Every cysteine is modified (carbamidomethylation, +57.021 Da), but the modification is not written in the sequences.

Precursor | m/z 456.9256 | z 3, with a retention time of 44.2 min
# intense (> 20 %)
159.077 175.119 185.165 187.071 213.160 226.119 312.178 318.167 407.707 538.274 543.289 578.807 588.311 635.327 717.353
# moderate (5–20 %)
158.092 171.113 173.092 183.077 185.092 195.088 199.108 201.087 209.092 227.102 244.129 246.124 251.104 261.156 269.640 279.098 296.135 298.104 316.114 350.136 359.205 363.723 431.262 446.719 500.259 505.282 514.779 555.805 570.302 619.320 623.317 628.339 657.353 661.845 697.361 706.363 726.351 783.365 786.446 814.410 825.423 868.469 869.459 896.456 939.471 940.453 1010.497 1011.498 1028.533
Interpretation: LVAGGTGRPEGLNK [99%]
Mods: none
Chemical formula: C58H101N19O19
Calculated mass: 1367.7521 Da
Precursor mass error: +2.1 ppm
Matched intensity: 25%
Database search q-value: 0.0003
Organism: Ruegeria pomeroyi
Matched peaks: 185.165: a2; 213.160: b2; 244.129: y2-17; 261.156: y2; 431.262: y4; 514.779: y10^2; 543.289: y11^2; 570.302: y12-17^2; 578.807: y12^2; 628.339: y13^2; 657.353: y6

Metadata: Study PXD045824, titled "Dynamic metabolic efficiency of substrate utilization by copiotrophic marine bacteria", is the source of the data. Species listed for the study: Alteromonas macleodii and Ruegeria pomeroyi DSS-3. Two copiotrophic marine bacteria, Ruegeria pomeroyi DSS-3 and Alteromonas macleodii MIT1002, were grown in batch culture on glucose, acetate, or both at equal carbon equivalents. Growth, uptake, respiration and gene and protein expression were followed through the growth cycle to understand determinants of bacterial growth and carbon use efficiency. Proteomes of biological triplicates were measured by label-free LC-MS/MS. Experimental condition: strain: DSS-3; material: cells; medium: acetate. The digesting enzyme was trypsin. Spectra were acquired on Orbitrap Fusion.